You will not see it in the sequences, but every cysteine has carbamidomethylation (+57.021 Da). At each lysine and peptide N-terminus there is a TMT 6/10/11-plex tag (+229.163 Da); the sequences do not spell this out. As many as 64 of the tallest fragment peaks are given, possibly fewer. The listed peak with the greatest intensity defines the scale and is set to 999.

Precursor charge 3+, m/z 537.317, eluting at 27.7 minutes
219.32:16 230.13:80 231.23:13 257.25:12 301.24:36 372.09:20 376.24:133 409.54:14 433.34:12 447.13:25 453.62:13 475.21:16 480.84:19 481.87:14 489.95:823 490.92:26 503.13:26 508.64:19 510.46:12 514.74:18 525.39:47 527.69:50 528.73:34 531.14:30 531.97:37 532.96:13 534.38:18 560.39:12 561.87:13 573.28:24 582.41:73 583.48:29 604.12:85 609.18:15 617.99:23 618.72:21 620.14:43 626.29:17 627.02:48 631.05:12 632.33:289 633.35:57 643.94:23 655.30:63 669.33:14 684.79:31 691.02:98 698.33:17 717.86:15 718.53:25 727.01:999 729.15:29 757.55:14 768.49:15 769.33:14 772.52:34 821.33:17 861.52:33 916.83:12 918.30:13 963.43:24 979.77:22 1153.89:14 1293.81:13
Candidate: no reliable match
Measured neutral mass: 1608.929 Da

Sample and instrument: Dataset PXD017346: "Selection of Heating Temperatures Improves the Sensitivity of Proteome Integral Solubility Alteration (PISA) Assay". Biological source: Homo sapiens. The digest was prepared with trypsin. Spectra were recorded on Orbitrap Fusion using CID fragmentation. Fragment m/z values are accurate only to about 0.5.